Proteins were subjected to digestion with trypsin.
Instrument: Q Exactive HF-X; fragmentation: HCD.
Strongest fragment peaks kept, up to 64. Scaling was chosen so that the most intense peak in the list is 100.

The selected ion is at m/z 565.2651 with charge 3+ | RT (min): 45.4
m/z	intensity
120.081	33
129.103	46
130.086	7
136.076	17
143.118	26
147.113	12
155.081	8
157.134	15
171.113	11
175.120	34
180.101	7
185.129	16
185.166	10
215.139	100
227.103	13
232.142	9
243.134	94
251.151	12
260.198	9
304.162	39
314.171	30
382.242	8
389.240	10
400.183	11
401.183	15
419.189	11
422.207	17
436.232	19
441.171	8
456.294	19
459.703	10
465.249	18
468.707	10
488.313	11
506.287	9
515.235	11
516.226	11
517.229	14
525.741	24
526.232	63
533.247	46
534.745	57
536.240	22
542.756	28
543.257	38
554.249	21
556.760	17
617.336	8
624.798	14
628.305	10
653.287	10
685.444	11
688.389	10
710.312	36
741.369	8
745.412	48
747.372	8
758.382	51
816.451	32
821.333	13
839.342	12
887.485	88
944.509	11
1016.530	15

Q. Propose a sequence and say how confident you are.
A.
1. KGPVFDGGPEGSFDER (near certain)

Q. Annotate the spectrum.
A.
ion	m/z
imm(F)	120.081
y(1)	175.120
y(2)	304.162
b(4)	382.242
y(3)-H2O	401.183
y(3)	419.189
y(8)-H2O²⁺	459.703
y(8)²⁺	468.707
y(5)	653.287
y(6)	710.312
b(8)	758.382
y(7)-H2O	821.333

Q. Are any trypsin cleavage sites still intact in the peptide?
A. 1, on the C-terminal side of K1.

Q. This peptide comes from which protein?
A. Lipoprotein (Esi_0202_0039, D8LI59), residues 327 to 342.

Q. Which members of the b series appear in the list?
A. b4 and b8.

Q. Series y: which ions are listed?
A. y1, y2, y3, y5, y6 and y8.